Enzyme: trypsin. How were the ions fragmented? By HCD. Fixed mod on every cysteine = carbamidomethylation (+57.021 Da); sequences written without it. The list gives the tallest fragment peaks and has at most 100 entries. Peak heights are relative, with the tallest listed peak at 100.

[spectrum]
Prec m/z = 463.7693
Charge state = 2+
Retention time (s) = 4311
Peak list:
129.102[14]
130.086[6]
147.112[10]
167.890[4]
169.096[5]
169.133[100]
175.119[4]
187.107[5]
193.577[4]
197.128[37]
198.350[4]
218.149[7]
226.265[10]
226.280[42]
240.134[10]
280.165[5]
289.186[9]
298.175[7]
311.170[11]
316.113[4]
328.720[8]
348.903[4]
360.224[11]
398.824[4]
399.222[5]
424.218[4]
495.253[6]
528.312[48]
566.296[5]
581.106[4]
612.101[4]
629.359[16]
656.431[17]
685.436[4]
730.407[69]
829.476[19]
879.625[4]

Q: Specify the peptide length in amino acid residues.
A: A total of 10 residues.

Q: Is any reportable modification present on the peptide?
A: Negative.

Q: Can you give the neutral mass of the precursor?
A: From (m/z − 1.00728) × 2 we get 925.524 Da.

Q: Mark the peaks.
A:
147.112,y1
218.149,y2
289.186,y3
360.224,y4
528.312,y6
629.359,y7
730.407,y8
829.476,y9
197.128,b2
298.175,b3
399.222,b4
129.102,y1-18
130.086,y1-17
280.165,b3-18
169.133,a2
169.096,internal-PA
240.134,internal-PAA
311.170,internal-PAAA

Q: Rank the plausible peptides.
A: PVTTPAAAAK
Confidence: confident
Alternative assignments: none close

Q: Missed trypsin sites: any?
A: None were missed.